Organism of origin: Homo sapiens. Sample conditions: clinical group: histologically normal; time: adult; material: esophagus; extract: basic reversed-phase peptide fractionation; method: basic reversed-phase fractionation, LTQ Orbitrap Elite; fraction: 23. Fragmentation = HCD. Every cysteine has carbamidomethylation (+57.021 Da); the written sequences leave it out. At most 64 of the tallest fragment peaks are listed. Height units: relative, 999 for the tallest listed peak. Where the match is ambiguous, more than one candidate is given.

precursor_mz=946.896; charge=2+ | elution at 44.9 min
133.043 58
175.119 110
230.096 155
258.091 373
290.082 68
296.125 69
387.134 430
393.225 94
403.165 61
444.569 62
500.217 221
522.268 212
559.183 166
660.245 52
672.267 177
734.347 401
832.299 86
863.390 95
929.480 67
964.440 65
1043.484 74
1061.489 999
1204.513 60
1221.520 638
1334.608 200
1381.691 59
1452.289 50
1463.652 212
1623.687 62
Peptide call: GDPCELCPTEPDEAFR
ID confidence: very high, 99%
PTMs: only the fixed ones; Molecular formula: C78H117N21O30S2; Cleavages seen: 11 of 15; Species: Homo sapiens
Fragment annotation:
133.04 immonium C(cam)
175.12 y1
230.10 internal PC-CO
258.09 internal PC
290.08 internal CE
387.13 internal PCE
393.23 y3
403.17 internal CEL
500.22 internal PCEL
522.27 y4
559.18 b5
660.25 internal PCELC
672.27 b6
734.35 y6
832.30 b7
863.39 y7
964.44 y8
1043.48 y9-H2O
1061.49 y9
1221.52 y10
1334.61 y11
1463.65 y12
1623.69 y13